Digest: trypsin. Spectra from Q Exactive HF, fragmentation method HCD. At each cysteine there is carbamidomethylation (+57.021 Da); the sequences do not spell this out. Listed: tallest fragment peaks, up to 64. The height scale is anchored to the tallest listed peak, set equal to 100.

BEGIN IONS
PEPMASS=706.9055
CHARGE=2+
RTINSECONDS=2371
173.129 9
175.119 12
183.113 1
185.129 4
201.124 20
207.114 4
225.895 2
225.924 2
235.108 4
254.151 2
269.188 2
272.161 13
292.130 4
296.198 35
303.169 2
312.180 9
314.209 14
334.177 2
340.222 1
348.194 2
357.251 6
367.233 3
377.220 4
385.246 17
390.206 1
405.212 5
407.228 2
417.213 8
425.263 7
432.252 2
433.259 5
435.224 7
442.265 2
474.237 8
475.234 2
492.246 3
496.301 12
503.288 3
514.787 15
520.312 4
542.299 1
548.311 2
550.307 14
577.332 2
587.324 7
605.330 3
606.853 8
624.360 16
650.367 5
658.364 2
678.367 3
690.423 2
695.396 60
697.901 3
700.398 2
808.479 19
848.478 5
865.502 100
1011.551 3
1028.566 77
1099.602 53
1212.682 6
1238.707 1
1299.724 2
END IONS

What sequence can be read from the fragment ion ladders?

A neutral mass of 1411.796 Da follows from the precursor at m/z 706.9055 with charge 2+.

Reading the y ions from the C-terminus, with water plus a proton (19.018) as the start:
y1 175.119: +156.101 = R
y2 312.180: +137.061 = H
y3 425.263: +113.083 = L/I
y4 496.301: +71.038 = A
y5 624.360: +128.059 = Q
y6 695.396: +71.036 = A
y7 808.479: +113.083 = L/I
y8 865.502: +57.023 = G
y9 1028.566: +163.064 = Y
y10 1099.602: +71.036 = A
y11 1212.682: +113.080 = L/I
y12 1299.724: +87.042 = S
Last y ion to whole peptide (MH+): 113.08 = L/I

b series, reading in from the N-terminus, initial value a proton (1.007):
b2 201.124: +200.117 = a gap (could be L/I + S, or T + V, in either order)
b3 314.209: +113.085 = L/I
b4 385.246: +71.037 = A
b5 548.311: +163.065 = Y
b6 605.330: +57.019 = G
b ion 1238.707: +633.377 = unidentified residues
Remainder from the last b ion to MH+ minus water: 156.09 = R

The matching peptide is LSIAYGIAQALHR; 1411.794 Da is its calculated mass. The steps do not tell L from I, so the letters chosen there are not shown by the ladders.

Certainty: confident
Explained peaks: y1 +R 175.12 | y2 +H 312.18 | y3 +L 425.26 | y4 +A 496.30 | y5 +Q 624.36 | y6 +A 695.40 | y7 +I 808.48 | y8 +G 865.50 | y8^2+ 433.26 | y9 +Y 1028.57 | y9^2+ 514.79 | y10 +A 1099.60 | y10^2+ 550.31 | y11 +I 1212.68 | y11^2+ 606.85 | y12 +S 1299.72 | y12^2+ 650.37 | b2 +LS 201.12 | b3 +I 314.21 | b4 +A 385.25 | b5 +Y 548.31 | b6 +G 605.33 | b12 1238.71 | y6-NH3 678.37 | y8-NH3 848.48 | y9-NH3 1011.55 | b2-H2O 183.11 | b3-H2O 296.20 | b4-H2O 367.23 | b6-H2O 587.32 | b7-H2O 700.40 | a2 173.13 | a4 357.25 | a5 520.31 | p-H2O^2+ 697.90 | IA internal 185.13 | AY-CO internal 207.11 | AY internal 235.11 | SIA-H2O internal 254.15 | SIA internal 272.16 | AYG internal 292.13 | YGI internal 334.18 | IAY internal 348.19 | IAYG internal 405.21 | SIAY internal 435.22